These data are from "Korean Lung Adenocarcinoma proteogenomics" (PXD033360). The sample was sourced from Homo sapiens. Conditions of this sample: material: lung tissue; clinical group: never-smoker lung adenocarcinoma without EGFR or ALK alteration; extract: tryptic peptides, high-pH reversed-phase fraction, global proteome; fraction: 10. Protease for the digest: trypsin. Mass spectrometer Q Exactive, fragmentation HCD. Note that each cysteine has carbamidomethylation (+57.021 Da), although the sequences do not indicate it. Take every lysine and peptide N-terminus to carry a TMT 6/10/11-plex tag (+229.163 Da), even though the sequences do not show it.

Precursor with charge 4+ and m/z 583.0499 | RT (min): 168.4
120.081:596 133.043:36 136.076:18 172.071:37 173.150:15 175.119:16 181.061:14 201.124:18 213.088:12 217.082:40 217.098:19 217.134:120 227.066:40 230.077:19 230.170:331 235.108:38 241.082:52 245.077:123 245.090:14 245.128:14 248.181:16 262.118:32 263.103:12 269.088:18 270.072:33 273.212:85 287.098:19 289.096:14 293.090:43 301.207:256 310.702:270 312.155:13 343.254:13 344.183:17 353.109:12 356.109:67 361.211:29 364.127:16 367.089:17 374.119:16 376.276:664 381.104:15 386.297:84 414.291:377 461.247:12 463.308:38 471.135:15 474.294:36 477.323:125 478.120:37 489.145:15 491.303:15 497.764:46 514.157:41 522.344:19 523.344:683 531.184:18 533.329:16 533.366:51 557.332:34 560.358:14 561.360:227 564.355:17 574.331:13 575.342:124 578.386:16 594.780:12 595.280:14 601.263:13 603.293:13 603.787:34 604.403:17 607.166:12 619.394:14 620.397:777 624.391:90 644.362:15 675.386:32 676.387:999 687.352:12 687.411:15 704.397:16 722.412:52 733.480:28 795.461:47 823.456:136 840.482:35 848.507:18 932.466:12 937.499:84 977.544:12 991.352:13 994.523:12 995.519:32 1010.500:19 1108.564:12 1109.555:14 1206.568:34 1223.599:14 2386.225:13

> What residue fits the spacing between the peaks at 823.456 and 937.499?
That is a gap of 114.043, so it matches asparagine (N) (residue mass 114.043).

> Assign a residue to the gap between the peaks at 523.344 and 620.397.
Spacing 97.053 -> proline (P), residue mass 97.053.

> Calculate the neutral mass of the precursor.
The value is 2328.170 Da, the product of (m/z − 1.00728) and 4.

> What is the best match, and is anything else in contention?
ALFDFNGNDEEDLPFK
How sure: very high, 99%

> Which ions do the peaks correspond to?
120.081 → imm. F
172.071 → NG internal
217.082 → DE-28 internal
217.134 → PF-28 internal
227.066 → DE-18 internal
230.077 → ND internal
230.170 → intact tag
235.108 → FD-28 internal
245.077 → DE internal
245.128 → PF internal
262.118 → FN internal
263.103 → FD internal
273.212 → a(1)
287.098 → GND internal
301.207 → b(1)
310.702 → y(3)^2
356.109 → DEE-18 internal
374.119 → DEE internal
376.276 → y(1)
386.297 → a(2)
414.291 → b(2)
489.145 → DEED internal
523.344 → y(2)
533.366 → a(3)
561.360 → b(3)
620.397 → y(3)
676.387 → b(4)
733.480 → y(4)
795.461 → a(5)
823.456 → b(5)
848.507 → y(5)
937.499 → b(6)
977.544 → y(6)
994.523 → b(7)
1108.564 → b(8)
1206.568 → b(9)-17
1223.599 → b(9)

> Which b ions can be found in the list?
b1, b2, b3, b4, b5, b6, b7, b8 and b9.